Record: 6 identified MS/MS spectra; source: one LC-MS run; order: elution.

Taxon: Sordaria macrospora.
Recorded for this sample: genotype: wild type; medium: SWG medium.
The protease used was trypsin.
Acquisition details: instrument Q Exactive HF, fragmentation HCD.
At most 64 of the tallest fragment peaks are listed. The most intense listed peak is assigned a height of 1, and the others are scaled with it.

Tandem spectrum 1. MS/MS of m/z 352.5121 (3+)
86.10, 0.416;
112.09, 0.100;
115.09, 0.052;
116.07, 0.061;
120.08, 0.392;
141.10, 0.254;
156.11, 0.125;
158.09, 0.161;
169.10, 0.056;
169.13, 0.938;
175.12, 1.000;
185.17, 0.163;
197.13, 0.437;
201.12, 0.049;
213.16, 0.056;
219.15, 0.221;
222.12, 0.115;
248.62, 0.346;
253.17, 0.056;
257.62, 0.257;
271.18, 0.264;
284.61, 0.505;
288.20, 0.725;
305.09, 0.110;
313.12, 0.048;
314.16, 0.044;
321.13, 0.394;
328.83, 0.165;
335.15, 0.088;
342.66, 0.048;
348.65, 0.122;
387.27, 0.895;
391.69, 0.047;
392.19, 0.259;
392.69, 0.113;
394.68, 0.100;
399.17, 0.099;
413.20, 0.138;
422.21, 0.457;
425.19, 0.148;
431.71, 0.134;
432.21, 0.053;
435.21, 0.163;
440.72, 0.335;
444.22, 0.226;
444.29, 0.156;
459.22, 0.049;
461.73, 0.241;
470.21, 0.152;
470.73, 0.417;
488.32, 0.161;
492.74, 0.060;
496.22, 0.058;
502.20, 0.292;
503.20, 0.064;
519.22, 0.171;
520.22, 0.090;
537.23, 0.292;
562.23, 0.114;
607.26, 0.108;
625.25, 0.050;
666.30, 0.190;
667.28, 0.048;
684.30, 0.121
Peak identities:
- imm L/I, 86.10
- imm R-NH3, 112.09
- imm F, 120.08
- a2, 141.10
- y1-NH3, 158.09
- b2, 169.10
- y1, 175.12
- y2-NH3, 271.18
- y2, 288.20
- y8^3, 328.83
- y3, 387.27
- y6^2, 394.68
- y7-H2O^2, 435.21
- y7^2, 444.22
- y4, 488.32
- y8^2, 492.74
Putative peptide: APVFDTVIR with a calcium ion in place of two protons (+37.947 Da); the site is not settled 90%

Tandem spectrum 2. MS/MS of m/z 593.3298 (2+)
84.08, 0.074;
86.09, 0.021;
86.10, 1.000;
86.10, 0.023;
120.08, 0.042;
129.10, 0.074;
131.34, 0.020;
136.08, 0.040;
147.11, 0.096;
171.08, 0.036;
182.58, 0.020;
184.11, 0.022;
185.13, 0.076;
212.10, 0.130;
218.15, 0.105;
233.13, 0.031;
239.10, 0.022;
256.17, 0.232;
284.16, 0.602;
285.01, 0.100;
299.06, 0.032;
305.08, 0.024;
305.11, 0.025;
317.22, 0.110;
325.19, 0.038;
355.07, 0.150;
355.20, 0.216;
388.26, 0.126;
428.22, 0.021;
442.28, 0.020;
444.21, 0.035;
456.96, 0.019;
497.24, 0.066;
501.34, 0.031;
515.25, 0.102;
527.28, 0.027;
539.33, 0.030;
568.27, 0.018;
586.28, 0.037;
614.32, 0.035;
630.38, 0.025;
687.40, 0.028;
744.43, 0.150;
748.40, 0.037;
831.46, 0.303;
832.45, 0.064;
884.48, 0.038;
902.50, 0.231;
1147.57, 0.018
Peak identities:
- imm K-NH3, 84.08
- imm L/I, 86.10
- y1-H2O, 129.10
- y1, 147.11
- b2, 171.08
- int AL, 185.13
- y2, 218.15
- a3, 256.17
- b3, 284.16
- y3, 317.22
- b4, 355.20
- y4, 388.26
- y5, 501.34
- y6, 630.38
- y7, 687.40
- y8, 744.43
- y9, 831.46
- y10-H2O, 884.48
- y10, 902.50
Putative peptide: [+27.9949]-AALASGGELAVAK 90%

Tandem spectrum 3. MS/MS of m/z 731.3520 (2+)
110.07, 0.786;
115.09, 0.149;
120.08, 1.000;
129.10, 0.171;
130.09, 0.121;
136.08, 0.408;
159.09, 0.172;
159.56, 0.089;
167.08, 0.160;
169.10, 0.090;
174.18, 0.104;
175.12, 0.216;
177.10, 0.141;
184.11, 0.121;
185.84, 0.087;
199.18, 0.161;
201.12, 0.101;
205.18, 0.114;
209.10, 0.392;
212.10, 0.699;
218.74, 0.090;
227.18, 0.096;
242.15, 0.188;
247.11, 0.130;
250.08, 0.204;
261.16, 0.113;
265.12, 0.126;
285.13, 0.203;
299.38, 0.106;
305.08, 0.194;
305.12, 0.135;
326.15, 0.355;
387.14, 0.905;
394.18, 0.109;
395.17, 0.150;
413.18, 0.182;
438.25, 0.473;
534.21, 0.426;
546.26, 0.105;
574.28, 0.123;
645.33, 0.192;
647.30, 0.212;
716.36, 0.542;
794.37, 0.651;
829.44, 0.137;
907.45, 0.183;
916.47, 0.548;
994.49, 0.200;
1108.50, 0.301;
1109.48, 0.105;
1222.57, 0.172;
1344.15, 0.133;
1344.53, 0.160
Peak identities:
- imm H, 110.07
- a2, 115.09
- imm F, 120.08
- int AP, 169.10
- int PN-CO, 184.11
- int SI, 201.12
- int HA, 209.10
- int PN, 212.10
- y2, 250.08
- int IF, 261.16
- int FH, 285.13
- int PNN, 326.15
- y3, 387.14
- int PNNS, 413.18
- y4, 534.21
- y5, 647.30
- y6, 794.37
- y7, 907.45
- y8, 994.49
- y10, 1222.57
Putative peptide: AAPNNSIFLFHAC[+57.0215] 99%

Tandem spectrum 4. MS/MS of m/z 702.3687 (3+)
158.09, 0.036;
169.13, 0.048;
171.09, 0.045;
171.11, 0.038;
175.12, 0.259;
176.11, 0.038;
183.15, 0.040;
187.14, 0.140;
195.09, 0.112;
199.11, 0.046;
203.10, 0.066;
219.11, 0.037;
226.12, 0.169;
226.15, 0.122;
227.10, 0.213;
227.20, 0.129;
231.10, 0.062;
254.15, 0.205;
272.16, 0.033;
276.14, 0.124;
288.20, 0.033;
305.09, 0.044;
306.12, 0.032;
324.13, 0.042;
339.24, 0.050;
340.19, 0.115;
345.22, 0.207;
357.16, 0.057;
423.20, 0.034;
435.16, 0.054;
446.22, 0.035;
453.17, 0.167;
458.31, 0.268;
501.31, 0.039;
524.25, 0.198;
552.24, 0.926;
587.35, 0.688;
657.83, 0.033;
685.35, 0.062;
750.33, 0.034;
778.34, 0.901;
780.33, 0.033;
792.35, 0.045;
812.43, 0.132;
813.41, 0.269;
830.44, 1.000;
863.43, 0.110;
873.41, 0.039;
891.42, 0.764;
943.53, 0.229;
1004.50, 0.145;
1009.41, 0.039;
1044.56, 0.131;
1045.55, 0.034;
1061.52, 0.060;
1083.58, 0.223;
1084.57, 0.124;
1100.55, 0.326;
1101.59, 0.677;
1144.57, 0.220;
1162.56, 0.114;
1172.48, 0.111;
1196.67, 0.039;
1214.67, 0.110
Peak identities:
- y1-NH3, 158.09
- int LG, 171.11
- y1, 175.12
- b2, 195.09
- int PE-CO, 199.11
- int PE, 227.10
- y2, 288.20
- b3-H2O, 306.12
- b3, 324.13
- int PEL, 340.19
- y3, 345.22
- b4-H2O, 435.16
- b8^2, 446.22
- b4, 453.17
- y4, 458.31
- a5, 524.25
- b5, 552.24
- y5, 587.35
- y6-NH3, 685.35
- b7, 778.34
- y7-H2O, 812.43
- y7-NH3, 813.41
- y7, 830.44
- a8, 863.43
- b8-H2O, 873.41
- b8, 891.42
- y8, 943.53
- b9, 1004.50
- y9, 1044.56
- b10, 1061.52
- y10-H2O, 1083.58
- y10-NH3, 1084.57
- y10, 1101.59
- b11-H2O, 1144.57
- b11, 1162.56
- y11-H2O, 1196.67
- y11, 1214.67
Putative peptide: HGEEVPELLGTIQN[+0.9840]ELGIR 99%

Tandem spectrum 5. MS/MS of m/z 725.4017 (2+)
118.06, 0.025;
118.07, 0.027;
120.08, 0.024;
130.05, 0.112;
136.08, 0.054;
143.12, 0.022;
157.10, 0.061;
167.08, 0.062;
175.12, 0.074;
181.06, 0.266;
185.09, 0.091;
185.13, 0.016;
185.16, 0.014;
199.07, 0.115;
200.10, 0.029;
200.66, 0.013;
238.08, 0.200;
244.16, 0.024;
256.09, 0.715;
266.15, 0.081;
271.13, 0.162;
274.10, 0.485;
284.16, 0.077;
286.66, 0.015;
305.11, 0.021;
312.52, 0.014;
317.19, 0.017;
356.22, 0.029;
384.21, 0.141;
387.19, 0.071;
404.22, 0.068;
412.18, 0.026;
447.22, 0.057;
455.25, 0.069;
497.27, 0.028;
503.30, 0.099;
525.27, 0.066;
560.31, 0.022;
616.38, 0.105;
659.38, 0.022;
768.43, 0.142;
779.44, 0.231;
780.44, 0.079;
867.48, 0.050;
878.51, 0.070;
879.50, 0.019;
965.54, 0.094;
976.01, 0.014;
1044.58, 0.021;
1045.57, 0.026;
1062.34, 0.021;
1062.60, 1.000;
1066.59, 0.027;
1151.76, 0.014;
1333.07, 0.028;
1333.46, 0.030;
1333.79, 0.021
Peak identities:
- a1, 130.05
- y2, 244.16
- b2, 271.13
- a3, 356.22
- b3, 384.21
- b4, 455.25
- y7, 768.43
- b7, 779.44
- y8, 867.48
- y10, 1066.59
Putative peptide: [+27.9949]-ELLAQVPAENLPK 90%

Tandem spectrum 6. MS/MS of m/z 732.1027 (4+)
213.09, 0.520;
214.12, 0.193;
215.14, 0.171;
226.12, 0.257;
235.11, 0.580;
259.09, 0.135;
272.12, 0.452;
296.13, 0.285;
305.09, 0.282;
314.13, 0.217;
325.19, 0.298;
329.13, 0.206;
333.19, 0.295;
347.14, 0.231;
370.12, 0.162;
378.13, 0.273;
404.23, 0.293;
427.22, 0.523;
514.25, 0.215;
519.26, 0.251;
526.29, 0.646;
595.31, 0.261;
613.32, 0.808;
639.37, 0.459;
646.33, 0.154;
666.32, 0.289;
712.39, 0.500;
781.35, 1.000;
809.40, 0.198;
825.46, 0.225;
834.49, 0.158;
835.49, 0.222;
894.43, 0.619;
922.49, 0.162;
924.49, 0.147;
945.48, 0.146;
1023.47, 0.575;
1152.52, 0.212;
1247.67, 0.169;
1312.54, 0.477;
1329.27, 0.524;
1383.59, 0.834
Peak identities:
- int PD, 213.09
- int TL, 215.14
- int EE, 259.09
- int VDG, 272.12
- int PDT-H2O, 296.13
- int PDT, 314.13
- int VC[+57.0215]S-H2O, 329.13
- y2, 333.19
- int VC[+57.0215]S, 347.14
- y3, 404.23
- int PDTL, 427.22
- y4, 519.26
- int PDTLV, 526.29
- b6-H2O, 595.31
- b6, 613.32
- int PDTLVI, 639.37
- y5, 666.32
- b7, 712.39
- y6, 781.35
- b8, 825.46
- y7, 894.43
- y8, 1023.47
- y9, 1152.52
- y10, 1312.54
- y11, 1383.59
Putative peptide: VSPDTLVIVDGVC[+57.0215]SVAC[+57.0215]EEIDFDAWK picked at isotope +1 99%